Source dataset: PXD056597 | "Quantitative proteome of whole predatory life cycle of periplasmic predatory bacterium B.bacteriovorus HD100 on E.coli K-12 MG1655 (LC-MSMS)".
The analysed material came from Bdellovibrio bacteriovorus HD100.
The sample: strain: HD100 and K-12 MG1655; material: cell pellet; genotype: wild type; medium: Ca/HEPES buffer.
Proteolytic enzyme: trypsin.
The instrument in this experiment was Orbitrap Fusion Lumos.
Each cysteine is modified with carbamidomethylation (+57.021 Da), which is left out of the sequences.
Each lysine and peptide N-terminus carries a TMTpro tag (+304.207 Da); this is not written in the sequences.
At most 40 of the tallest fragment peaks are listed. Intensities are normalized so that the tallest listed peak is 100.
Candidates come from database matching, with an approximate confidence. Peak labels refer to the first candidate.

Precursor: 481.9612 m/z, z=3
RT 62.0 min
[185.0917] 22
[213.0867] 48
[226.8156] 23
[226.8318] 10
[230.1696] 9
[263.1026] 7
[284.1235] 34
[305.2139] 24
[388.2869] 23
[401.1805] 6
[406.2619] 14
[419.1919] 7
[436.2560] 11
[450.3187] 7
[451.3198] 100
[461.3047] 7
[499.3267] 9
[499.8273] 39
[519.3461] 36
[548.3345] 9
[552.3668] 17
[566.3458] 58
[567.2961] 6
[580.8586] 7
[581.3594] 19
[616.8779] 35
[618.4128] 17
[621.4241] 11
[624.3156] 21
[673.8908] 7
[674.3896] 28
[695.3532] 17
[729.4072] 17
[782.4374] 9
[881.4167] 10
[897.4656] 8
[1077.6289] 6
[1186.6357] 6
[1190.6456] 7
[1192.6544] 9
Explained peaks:
| m/z | ion |
|---|---|
| 451.3198 | y1 +K |
| 566.3458 | y2 +D |
| 729.4072 | y3 +Y |
| 406.2619 | b1 +T |
| 519.3461 | b2 +L |
| 618.4128 | b3 +V |
| 548.3345 | y2-H2O |
| 305.2139 | tag ion |
Rank 1: TLVPYDK 99%
PTMs: only the fixed ones; Formula: C55[13C]14H112N10[15N]4O18; Calculated monoisotopic mass: 1442.8630 Da; Precursor mass error: -0.9 ppm; Share of listed intensity explained: 36%; Bonds covered: 6 of 6; Species: Bdellovibrio bacteriovorus; Precursor neutral mass: 1442.862 Da
Further peaks fit a co-eluting peptide: MMGAEGLK, charge 3, m/z 482.28; its peaks: b2 567.2961, y3 621.4241, b3 624.3156, b4 695.3532, b6 881.4167